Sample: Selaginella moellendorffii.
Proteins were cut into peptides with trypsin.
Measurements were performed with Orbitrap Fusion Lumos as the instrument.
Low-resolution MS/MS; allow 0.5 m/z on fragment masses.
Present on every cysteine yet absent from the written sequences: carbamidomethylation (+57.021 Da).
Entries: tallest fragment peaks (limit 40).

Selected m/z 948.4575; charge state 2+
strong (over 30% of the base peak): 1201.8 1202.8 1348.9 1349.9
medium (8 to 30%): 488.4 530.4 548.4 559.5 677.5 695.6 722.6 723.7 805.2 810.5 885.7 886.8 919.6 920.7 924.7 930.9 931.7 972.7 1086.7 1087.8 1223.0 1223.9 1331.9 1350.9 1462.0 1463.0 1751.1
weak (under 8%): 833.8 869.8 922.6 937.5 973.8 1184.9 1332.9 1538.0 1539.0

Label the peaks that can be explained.
488.4 (y4), 559.5 (y5 +A), 722.6 (y6 +Y), 885.7 (y7 +Y), 972.7 (y8 +S), 1086.7 (y9 +N), 1201.8 (y10 +D), 1348.9 (y11 +F), 1462.0 (y12 +I), 805.2 (y13^2 +F), 869.8 (y14^2 +E), 548.4 (b5), 695.6 (b6 +F), 810.5 (b7 +D), 924.7 (b8 +N), 1538.0 (b13), 1184.9 (y10-NH3), 1331.9 (y11-NH3), 530.4 (b5-H2O), 677.5 (b6-H2O), 723.7 (y6 iso1), 886.8 (y7 iso1), 973.8 (y8 iso1), 1087.8 (y9 iso1), 1202.8 (y10 iso1), 1332.9 (y11-NH3 iso1), 1349.9 (y11 iso1), 1539.0 (b13 iso1)

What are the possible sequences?
- GTEFIFDNSYYAEIVK: near certain, 99%

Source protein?
Peroxidase (SELMODRAFT_182951, D8SV34), residues 246 to 261; the same sequence is also encoded elsewhere (other genes: 1).